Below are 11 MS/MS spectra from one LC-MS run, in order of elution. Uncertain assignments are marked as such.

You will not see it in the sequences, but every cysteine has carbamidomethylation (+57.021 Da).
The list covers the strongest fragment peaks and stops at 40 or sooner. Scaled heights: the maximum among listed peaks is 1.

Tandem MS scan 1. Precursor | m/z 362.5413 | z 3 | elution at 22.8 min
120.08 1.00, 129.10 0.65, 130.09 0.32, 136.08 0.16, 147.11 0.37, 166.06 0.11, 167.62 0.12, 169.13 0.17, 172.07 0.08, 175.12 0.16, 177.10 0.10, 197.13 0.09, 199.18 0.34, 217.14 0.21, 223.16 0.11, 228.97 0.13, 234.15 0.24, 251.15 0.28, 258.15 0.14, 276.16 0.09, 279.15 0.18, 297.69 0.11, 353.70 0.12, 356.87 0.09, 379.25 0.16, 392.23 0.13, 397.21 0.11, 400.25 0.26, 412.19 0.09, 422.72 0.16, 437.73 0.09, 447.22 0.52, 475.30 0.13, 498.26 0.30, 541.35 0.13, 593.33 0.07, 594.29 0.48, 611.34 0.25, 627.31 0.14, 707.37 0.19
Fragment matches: 120.08 is Imm-F; 129.10 is y1-H2O; 130.09 is y1-NH3; 147.11 is y1; 172.07 is int. GN; 223.16 is int. IH-CO; 251.15 is int. IH; 258.15 is y2-H2O; 276.16 is y2; 356.87 is p-NH3³⁺; 379.25 is b3; 422.72 is y7²⁺; 447.22 is y4; 475.30 is b4-NH3; 594.29 is y5; 707.37 is y6
First choice: KIHLFGNEK, 99%
Chemical formula: C50H80N14O13
Precursor error: -0.8 ppm
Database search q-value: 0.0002
Residues whose order the peaks leave open: K1-I2, G6-N7

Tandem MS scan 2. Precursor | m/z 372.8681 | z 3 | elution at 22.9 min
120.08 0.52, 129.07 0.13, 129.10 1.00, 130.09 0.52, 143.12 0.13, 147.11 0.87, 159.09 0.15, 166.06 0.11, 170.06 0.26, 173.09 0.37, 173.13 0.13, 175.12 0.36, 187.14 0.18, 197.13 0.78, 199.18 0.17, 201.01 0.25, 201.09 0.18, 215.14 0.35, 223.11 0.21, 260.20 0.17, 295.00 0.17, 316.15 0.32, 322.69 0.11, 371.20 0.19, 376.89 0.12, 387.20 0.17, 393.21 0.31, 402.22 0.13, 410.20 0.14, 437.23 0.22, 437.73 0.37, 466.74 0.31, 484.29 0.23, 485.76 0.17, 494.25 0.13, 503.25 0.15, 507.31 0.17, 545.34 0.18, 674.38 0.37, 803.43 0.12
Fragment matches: 129.10 is y1-H2O; 130.09 is y1-NH3; 147.11 is y1; 215.14 is a2; 393.21 is y6-H2O²⁺; 402.22 is y6²⁺; 437.73 is y7²⁺; 545.34 is y4; 674.38 is y5; 803.43 is y6
First choice: ELAEEIREK, 99%
Chemical formula: C47H81N13O18
Precursor error: +0.2 ppm
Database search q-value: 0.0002
Residues whose order the peaks leave open: E1-L2, I6-E8

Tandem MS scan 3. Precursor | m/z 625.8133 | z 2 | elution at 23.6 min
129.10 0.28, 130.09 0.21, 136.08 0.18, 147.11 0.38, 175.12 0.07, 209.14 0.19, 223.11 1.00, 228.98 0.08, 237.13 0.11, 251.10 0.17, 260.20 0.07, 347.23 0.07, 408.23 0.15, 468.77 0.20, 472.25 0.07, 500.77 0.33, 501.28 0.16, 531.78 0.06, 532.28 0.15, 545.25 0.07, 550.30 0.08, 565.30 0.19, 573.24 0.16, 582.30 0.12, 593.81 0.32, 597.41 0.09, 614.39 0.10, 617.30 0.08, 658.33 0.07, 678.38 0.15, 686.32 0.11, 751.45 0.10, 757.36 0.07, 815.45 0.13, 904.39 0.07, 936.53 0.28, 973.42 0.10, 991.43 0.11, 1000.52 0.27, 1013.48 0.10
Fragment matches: 129.10 is y1-H2O; 130.09 is y1-NH3; 136.08 is Imm-Y; 147.11 is y1; 223.11 is a2; 251.10 is b2; 260.20 is y2; 347.23 is y3; 468.77 is y10-CH4SO²⁺; 472.25 is y9²⁺; 500.77 is y10²⁺; 545.25 is a6; 550.30 is y11-CH4SO²⁺; 565.30 is y5; 573.24 is b6; 582.30 is y11²⁺; 593.81 is p-CH4SO²⁺; 614.39 is y6-CH4SO; 617.30 is p-NH3²⁺; 658.33 is a7; 678.38 is y6; 686.32 is b7; 751.45 is y7-CH4SO; 757.36 is b8; 815.45 is y7; 904.39 is b9; 936.53 is y10-CH4SO; 973.42 is b10-H2O; 991.43 is b10; 1000.52 is y10
First choice: SYGGAHIAM[Oxidation]SIK, 99%
Chemical formula: C54H87N15O17S
Precursor error: -0.4 ppm
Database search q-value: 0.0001
Residues whose order the peaks leave open: G4-A5

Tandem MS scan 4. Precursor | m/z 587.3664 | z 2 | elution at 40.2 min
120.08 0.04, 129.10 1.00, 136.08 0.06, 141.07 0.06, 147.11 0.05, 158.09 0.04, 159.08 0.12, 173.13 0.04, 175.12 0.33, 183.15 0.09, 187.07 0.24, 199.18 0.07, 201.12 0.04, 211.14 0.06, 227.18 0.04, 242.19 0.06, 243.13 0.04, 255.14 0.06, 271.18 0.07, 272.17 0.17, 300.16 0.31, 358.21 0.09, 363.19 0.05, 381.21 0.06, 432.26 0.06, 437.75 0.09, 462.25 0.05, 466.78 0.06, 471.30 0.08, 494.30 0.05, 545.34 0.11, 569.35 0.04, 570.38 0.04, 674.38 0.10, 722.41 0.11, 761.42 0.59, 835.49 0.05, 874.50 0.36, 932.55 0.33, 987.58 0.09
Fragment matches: 120.08 is Imm-F; 129.10 is y1-H2O; 147.11 is y1; 242.19 is b2; 363.19 is y3; 462.25 is y4; 466.78 is y8²⁺; 722.41 is y6; 835.49 is y7; 932.55 is y8
First choice: IKPLFLVSEK, 90%
Chemical formula: C57H96N12O14
Precursor error: +1.2 ppm
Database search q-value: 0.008
Residues whose order the peaks leave open: I1-K2, F5-L6, S8-E9

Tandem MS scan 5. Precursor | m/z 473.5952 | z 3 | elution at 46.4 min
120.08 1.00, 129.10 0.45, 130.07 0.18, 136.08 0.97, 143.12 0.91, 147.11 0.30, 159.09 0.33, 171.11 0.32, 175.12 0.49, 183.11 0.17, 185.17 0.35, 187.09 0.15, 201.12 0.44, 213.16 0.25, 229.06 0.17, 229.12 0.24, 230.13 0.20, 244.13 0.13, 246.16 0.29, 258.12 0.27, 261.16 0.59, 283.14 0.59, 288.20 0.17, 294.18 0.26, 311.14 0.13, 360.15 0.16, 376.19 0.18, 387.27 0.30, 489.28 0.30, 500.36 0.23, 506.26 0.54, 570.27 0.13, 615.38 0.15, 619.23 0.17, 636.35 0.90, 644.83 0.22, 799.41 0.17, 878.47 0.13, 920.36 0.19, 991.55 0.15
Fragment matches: 129.10 is y1-H2O; 143.12 is a2; 147.11 is y1; 159.09 is Imm-W; 171.11 is b2; 878.47 is y7; 991.55 is y8
First choice: AVAWLM[Oxidation]LDEVKK, 90%
Chemical formula: C65H107N15O18S
Precursor error: -0.1 ppm
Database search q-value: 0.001
Residues whose order the peaks leave open: A1-V2, A3-W4, M6-K11
Probable second peptide in the scan: FYFLSNR [z=2] - 175.12 is y1; 311.14 is b2; 376.19 is y3; 489.28 is y4; 636.35 is y5; 799.41 is y6

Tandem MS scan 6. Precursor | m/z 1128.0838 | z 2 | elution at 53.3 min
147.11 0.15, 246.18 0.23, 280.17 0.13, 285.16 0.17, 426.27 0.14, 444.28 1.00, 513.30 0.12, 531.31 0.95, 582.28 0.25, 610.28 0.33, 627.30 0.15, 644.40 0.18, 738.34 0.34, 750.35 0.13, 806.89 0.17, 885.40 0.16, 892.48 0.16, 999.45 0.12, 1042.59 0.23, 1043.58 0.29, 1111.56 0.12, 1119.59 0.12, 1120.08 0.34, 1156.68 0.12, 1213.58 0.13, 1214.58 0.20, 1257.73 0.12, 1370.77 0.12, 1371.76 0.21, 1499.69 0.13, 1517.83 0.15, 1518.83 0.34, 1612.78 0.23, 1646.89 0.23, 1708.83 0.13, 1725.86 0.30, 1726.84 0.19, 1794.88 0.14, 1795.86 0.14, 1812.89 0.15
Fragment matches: 147.11 is y1; 246.18 is y2; 285.16 is b3; 426.27 is y4-H2O; 444.28 is y4; 513.30 is y5-H2O; 531.31 is y5; 582.28 is a6; 610.28 is b6; 644.40 is y6; 738.34 is b7; 885.40 is b8; 999.45 is b9; 1042.59 is y10; 1213.58 is b11; 1370.77 is y13; 1517.83 is y14
First choice: GLNMGHQFNTLGNNLISPTVK, 99%
Chemical formula: C98H159N29O30S
Precursor error: +0.1 ppm
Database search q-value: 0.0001
Residues whose order the peaks leave open: G1-N3, M4-H6, T10-L11, G12-L15, P18-T19

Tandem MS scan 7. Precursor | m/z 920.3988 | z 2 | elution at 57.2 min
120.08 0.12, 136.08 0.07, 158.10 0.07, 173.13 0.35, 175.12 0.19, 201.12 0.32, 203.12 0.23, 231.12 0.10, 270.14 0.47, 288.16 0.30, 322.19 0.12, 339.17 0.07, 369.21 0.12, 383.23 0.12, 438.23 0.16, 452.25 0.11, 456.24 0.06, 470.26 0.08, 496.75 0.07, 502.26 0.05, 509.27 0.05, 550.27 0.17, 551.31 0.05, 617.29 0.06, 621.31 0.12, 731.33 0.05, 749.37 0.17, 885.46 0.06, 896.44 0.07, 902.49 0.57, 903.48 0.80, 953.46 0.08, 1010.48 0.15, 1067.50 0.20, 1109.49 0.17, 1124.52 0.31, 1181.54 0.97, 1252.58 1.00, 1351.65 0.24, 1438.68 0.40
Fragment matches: 120.08 is Imm-F; 136.08 is Imm-Y; 175.12 is y1; 550.27 is y4; 1109.49 is y9
First choice: GYISYM[Oxidation]PEDAFPYDR, 60%
Probable second peptide in the scan: SISISVAGGGGGFGAAGGFGGR [z=2] - 201.12 is b2; 288.16 is b3; 621.31 is y7; 749.37 is y9; 896.44 is y10; 953.46 is y11; 1010.48 is y12; 1067.50 is y13; 1124.52 is y14; 1181.54 is y15; 1252.58 is y16; 1351.65 is y17; 1438.68 is y18

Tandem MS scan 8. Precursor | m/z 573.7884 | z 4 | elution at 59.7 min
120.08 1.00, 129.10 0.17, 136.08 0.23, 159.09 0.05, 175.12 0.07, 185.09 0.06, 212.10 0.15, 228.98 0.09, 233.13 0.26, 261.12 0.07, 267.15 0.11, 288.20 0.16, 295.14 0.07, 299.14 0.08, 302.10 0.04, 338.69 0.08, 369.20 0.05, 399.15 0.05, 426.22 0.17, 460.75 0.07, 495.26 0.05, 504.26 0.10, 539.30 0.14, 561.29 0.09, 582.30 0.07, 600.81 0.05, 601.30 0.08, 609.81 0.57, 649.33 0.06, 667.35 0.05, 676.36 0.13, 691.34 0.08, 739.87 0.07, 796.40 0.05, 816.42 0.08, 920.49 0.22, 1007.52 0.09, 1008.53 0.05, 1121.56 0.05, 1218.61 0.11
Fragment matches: 120.08 is Imm-F; 136.08 is Imm-Y; 175.12 is y1; 185.09 is int. SP; 212.10 is int. PN; 233.13 is int. PY-CO; 261.12 is int. PY; 267.15 is a2; 295.14 is b2; 299.14 is int. PNS; 338.69 is y6²⁺; 369.20 is y3; 426.22 is y4; 460.75 is y8²⁺; 495.26 is y9-H2O²⁺; 504.26 is y9²⁺; 539.30 is y5; 561.29 is y10²⁺; 600.81 is y11-H2O²⁺; 601.30 is y11-NH3²⁺; 609.81 is y11²⁺; 649.33 is b6-H2O; 667.35 is b6; 676.36 is y6; 691.34 is y12²⁺; 739.87 is y13²⁺; 796.40 is b7-H2O; 920.49 is y8; 1007.52 is y9; 1121.56 is y10; 1218.61 is y11
First choice: FFTTVAFPYPNSPFHLGHGR, 99%
Chemical formula: C111H150N28O26
Precursor error: -1.4 ppm
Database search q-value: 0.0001
Residues whose order the peaks leave open: T3-A6, P13-F14, H18-G19

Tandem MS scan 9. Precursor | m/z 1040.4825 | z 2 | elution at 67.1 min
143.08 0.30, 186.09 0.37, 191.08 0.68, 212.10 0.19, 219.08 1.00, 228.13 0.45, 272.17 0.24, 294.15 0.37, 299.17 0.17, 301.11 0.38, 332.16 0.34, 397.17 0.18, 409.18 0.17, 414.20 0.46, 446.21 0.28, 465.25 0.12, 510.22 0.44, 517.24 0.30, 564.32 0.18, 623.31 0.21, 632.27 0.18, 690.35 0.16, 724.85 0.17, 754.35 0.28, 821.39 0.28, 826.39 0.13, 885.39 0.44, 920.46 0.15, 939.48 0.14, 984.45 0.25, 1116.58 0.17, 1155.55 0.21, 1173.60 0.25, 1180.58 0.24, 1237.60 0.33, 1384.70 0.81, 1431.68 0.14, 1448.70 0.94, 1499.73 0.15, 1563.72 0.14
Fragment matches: 186.09 is int. NA; 191.08 is a2; 212.10 is int. PN; 219.08 is b2; 228.13 is int. LN; 294.15 is y2; 299.17 is int. LNA; 301.11 is int. NAD; 332.16 is b3; 409.18 is y3; 414.20 is int. LNAD; 465.25 is int. PNGPV; 510.22 is y4; 517.24 is b5; 564.32 is int. PNGPVV; 623.31 is y5; 632.27 is b6; 690.35 is y6-CH4SO; 724.85 is y13²⁺; 754.35 is y6; 821.39 is y7-CH4SO; 885.39 is y7; 920.46 is y8-CH4SO; 984.45 is y8; 1116.58 is y10-CH4SO; 1173.60 is y11-CH4SO; 1180.58 is y10; 1237.60 is y11; 1384.70 is y13-CH4SO; 1431.68 is y13-NH3; 1448.70 is y13; 1499.73 is y14-CH4SO; 1563.72 is y14
First choice: SMLNADPNGPVVMMITDM[Oxidation]K, 99%
Chemical formula: C86H146N22O29S4
Precursor error: -0.2 ppm
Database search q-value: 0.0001
Residues whose order the peaks leave open: S1-M2, N4-A5, P7-N8, P10-V11, M18-K19

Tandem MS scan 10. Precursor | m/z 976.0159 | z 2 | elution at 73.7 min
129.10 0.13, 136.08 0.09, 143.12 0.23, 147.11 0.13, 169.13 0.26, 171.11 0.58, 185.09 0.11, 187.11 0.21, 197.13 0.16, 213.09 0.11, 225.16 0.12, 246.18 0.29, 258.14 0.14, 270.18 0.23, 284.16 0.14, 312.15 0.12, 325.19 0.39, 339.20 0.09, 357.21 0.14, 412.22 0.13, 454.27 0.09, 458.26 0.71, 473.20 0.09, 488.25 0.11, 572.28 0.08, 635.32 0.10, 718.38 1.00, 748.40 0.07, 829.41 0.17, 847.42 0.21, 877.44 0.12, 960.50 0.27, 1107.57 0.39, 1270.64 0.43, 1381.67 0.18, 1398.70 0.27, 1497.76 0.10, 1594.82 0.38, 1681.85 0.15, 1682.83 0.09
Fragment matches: 129.10 is y1-H2O; 136.08 is Imm-Y; 143.12 is a2; 147.11 is y1; 169.13 is int. PV-CO; 171.11 is b2; 185.09 is int. SP; 187.11 is int. VS; 197.13 is int. PV; 213.09 is int. PD; 246.18 is y2; 258.14 is int. AVS; 270.18 is b3; 284.16 is int. VSP; 312.15 is int. PDV; 325.19 is int. PVQ; 339.20 is b4-H2O; 357.21 is b4; 412.22 is int. SPVQ; 454.27 is b5; 458.26 is y4; 473.20 is int. PYPD; 488.25 is int. PVQY; 635.32 is int. PVQYF; 718.38 is y6; 748.40 is int. PVQYFL; 829.41 is y7-H2O; 847.42 is y7; 960.50 is y8; 1107.57 is y9; 1270.64 is y10; 1381.67 is y11-NH3; 1398.70 is y11; 1497.76 is y12; 1594.82 is y13; 1681.85 is y14
First choice: VAVSPVQYFLEPYPDVK, 99%
Chemical formula: C94H139N19O26
Precursor error: +1.7 ppm
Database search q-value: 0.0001
Residues whose order the peaks leave open: V1-A2, P12-Y13, P14-D15

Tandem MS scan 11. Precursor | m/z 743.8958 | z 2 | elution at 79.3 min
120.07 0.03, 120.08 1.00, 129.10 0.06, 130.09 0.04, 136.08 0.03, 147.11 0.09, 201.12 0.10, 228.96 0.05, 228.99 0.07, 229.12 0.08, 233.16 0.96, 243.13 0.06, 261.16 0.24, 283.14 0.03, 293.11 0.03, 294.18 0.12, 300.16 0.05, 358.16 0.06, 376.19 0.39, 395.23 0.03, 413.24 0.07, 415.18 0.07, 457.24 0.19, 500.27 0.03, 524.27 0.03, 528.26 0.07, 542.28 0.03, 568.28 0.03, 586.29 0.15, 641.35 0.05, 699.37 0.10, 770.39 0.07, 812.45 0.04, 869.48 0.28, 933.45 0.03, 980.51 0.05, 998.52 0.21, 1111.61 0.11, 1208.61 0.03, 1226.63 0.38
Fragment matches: 120.08 is Imm-F; 129.10 is y1-H2O; 130.09 is y1-NH3; 136.08 is Imm-Y; 147.11 is y1; 201.12 is int. ID-CO; 229.12 is int. ID; 233.16 is a2; 243.13 is int. LE; 261.16 is b2; 293.11 is int. EY; 294.18 is y2; 300.16 is int. LEG; 358.16 is int. DLE; 376.19 is b3; 413.24 is int. LEGL; 415.18 is int. DLEG; 457.24 is y3; 568.28 is y4-H2O; 586.29 is y4; 699.37 is y5; 812.45 is y6; 869.48 is y7; 980.51 is y8-H2O; 998.52 is y8; 1111.61 is y9; 1208.61 is y10-H2O; 1226.63 is y10
First choice: FIDLEGLLEYFK, 99%
Chemical formula: C73H107N13O20
Precursor error: +1.0 ppm
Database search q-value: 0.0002
Residues whose order the peaks leave open: F1-I2

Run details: Enzyme: trypsin. These are HCD spectra acquired on Orbitrap Exploris 480.